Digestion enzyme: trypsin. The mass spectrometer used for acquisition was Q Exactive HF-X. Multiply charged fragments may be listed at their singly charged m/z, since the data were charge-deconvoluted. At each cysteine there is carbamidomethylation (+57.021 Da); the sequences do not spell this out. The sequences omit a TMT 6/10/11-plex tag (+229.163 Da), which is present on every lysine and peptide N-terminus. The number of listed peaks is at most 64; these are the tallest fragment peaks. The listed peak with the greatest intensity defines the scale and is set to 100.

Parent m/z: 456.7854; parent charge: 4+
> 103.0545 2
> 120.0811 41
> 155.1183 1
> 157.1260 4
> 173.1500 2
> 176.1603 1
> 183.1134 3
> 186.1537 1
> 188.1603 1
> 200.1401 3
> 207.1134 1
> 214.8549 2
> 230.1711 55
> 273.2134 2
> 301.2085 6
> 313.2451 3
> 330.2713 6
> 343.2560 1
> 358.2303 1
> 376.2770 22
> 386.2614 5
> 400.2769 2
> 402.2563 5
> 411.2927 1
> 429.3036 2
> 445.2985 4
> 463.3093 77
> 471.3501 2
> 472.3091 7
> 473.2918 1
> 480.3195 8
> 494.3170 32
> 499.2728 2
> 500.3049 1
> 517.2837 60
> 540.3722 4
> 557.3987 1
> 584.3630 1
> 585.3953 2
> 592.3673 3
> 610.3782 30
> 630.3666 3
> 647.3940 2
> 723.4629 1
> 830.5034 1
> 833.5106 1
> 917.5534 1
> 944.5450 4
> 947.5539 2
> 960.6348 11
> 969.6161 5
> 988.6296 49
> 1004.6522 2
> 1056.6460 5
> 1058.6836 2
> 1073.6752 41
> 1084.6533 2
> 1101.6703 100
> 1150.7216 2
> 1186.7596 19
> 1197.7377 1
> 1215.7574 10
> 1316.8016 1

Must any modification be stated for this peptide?
None to report.

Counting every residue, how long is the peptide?
10 residues.

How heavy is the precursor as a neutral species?
With 1.00728 as the proton mass, (m/z − 1.00728) × 4 = 1823.112 Da.

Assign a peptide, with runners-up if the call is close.
ATDLKNLFSK (firm)

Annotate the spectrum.
1101.6703 -> b(6)+, 463.3093 -> y(2)+, 517.2837 -> b(3)+, 230.1711 -> tag ion, 120.0811 -> Imm-F, 1073.6752 -> a(6)+, 494.3170 -> b(5)++, 610.3782 -> y(3)+, 376.2770 -> y(1)+, 472.3091 -> internal KN, 301.2085 -> b(1)+, 969.6161 -> b(5)-H2O+, 402.2563 -> b(2)+, 445.2985 -> y(2)-H2O+, 592.3673 -> y(3)-H2O+, 630.3666 -> b(4)+, 499.2728 -> b(3)-H2O+, 273.2134 -> a(1)+, 1084.6533 -> b(6)-NH3+, 585.3953 -> internal LKN, 471.3501 -> internal LK, 723.4629 -> y(4)+, 1197.7377 -> b(7)-NH3+

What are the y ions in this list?
y1, y2, y3 and y4.

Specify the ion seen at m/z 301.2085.
The peak at m/z 301.2085 comes from b(1)+, that is, the first residue (A), charge 1+.